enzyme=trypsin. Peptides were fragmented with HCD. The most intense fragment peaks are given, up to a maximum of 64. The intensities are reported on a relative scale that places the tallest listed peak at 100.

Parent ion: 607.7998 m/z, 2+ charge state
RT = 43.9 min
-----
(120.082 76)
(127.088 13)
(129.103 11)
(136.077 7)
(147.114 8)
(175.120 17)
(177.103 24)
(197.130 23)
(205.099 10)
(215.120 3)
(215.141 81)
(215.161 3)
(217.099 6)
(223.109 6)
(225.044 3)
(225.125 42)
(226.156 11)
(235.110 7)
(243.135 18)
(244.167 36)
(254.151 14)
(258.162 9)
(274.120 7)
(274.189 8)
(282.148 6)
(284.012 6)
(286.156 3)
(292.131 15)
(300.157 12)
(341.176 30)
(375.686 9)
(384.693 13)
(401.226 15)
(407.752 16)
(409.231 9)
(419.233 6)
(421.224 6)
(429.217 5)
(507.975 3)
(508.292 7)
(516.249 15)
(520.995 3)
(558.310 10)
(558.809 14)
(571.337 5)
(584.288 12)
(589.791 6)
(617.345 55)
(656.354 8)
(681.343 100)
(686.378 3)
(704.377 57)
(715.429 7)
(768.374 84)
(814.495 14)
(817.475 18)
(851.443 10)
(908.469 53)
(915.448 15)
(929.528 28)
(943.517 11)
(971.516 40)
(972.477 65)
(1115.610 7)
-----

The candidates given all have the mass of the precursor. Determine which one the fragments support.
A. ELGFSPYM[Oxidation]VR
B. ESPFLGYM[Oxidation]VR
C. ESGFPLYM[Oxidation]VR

Answer: A

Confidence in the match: 99%
Peaks accounted for:
120.082: Imm-F
136.077: Imm-Y
175.120: y1
177.103: internal GF-CO
205.099: internal GF
215.141: a2
217.099: internal FS-H2O
225.125: b2-H2O
235.110: internal FS
243.135: b2
274.120: internal GFS-H2O
274.189: y2
282.148: b3-H2O
292.131: internal GFS
300.157: b3
341.176: y5++
375.686: y6-H2O++
384.693: y6++
421.224: y3
429.217: b4-H2O
516.249: b5-H2O
584.288: y4
617.345: y5-CH4SO
681.343: y5
704.377: y6-CH4SO
768.374: y6
851.443: y7-CH4SO
908.469: y8-CH4SO
915.448: y7
972.477: y8